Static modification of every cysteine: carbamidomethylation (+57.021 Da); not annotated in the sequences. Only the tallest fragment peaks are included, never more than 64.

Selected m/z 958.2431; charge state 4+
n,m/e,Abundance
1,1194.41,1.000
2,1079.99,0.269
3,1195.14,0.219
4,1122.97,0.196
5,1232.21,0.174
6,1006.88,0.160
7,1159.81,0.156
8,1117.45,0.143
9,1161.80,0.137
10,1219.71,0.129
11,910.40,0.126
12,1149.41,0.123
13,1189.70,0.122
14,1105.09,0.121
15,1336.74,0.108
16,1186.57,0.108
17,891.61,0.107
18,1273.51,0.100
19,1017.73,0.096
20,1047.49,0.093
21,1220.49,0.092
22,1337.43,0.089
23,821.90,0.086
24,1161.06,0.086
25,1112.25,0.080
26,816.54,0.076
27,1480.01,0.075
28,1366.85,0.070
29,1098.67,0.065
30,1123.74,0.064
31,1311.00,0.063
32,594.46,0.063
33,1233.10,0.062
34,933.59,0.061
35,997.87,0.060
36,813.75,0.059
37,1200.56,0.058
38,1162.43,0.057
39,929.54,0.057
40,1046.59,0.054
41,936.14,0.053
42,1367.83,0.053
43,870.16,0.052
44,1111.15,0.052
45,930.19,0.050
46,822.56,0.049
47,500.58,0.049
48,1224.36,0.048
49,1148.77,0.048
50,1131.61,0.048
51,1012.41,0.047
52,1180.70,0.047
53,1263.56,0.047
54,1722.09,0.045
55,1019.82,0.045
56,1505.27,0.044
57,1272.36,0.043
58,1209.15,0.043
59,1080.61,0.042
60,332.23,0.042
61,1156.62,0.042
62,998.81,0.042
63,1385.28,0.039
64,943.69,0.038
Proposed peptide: no confident match

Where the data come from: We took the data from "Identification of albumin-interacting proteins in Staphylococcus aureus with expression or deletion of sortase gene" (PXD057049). Taxonomy: Staphylococcus aureus. Sample details: genotype: srtA deletion; treatment: albumin bait; extract: albumin pull-down. The sample was digested using trypsin. Instrument and fragmentation method: LTQ Orbitrap Elite, CID. MS2 resolution: low (0.5 m/z tolerance).